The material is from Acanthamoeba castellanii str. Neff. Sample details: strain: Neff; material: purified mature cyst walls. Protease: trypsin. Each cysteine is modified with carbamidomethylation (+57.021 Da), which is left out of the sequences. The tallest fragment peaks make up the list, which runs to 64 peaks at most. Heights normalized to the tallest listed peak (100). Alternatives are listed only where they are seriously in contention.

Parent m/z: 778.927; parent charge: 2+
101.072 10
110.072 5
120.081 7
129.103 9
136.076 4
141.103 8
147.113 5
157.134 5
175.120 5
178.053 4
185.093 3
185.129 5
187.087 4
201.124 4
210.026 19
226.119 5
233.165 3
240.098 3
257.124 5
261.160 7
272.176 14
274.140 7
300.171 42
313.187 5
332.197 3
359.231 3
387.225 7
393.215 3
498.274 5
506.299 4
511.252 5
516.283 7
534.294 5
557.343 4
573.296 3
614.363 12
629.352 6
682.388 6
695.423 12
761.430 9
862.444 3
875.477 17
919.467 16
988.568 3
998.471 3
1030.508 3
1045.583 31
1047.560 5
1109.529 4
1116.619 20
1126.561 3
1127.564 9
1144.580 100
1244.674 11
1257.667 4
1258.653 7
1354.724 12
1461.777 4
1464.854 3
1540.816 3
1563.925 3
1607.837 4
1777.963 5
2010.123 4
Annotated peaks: 175.120 y1, 557.343 y5, 614.363 y6, 761.430 y7, 875.477 y8, 988.568 y9, 1045.583 y10, 1116.619 y11, 1244.674 y12, 185.129 b2, 313.187 b3, 682.388 b7, 1354.724 y13-H2O, 157.134 a2, 226.119 internal GPA, 257.124 internal QAG, 101.072 imm. Q, 120.081 imm. F
Candidate: ALQQAGLNFGPATLR - firm, 99%
Modified residues: none
Formula: C69H113N21O20
Theoretical neutral mass: 1555.8471 Da
Explained intensity: 31%
Bond coverage: 10 of 14
Organism: Acanthamoeba castellanii
Precursor neutral mass: 1555.839 Da
Order taken from the database: A1-L2, P11-L14